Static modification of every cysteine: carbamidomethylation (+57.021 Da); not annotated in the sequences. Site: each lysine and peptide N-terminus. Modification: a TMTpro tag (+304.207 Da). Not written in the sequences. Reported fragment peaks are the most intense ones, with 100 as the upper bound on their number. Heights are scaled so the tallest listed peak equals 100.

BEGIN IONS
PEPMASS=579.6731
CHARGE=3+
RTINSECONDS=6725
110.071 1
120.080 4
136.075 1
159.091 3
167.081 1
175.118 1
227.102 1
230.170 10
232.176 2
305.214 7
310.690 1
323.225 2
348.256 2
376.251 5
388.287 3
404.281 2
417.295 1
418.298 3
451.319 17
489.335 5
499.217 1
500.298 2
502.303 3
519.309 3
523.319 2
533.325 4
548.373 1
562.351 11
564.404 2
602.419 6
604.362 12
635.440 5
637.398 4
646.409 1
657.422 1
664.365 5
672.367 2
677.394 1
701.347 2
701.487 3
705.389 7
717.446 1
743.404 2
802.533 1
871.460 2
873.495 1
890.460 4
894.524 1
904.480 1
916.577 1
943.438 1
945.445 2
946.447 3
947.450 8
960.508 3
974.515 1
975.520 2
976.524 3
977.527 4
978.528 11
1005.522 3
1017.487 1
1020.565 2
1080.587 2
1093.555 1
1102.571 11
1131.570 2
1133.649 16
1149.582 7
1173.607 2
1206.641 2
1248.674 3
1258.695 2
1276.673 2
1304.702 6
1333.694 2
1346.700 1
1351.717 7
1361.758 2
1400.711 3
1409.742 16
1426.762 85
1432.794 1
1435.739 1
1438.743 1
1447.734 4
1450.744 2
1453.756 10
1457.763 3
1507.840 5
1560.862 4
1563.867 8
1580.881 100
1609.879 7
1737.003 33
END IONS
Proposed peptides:
* AIDLFTDAIK, carrying a sodium ion in place of a proton (+21.982 Da) at an undetermined site (fairly high)
From protein: Hsc70-interacting protein (St13, Q99L47)
Position in protein: 132-141
Taxon: Mus musculus
Peak assignments:
  451.319 y1 +K
  564.404 y2 +I
  635.440 y3 +A
  873.495 y5 +TD[Cation:Na]
  1020.565 y6 +F
  1133.649 y7 +L
  1248.674 y8 +D
  1361.758 y9 +I
  376.251 b1 +A
  489.335 b2 +I
  604.362 b3 +D
  717.446 b4 +L
  1102.571 b7 +FTD[Cation:Na]
  1173.607 b8 +A
  348.256 a1
  1737.003 p
  120.080 immonium F
  305.214 whole tag

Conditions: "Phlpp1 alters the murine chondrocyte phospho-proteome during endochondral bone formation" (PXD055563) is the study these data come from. The sample was taken from Mus musculus. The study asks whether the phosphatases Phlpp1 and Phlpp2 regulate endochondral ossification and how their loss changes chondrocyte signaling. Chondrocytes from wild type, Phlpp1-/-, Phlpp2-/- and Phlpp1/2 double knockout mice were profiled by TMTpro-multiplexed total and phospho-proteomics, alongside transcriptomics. Sample conditions: material: chondrocytes; extract: total protein (unenriched); fraction: 12. The digesting enzyme was trypsin. These spectra were measured on Orbitrap Fusion Lumos.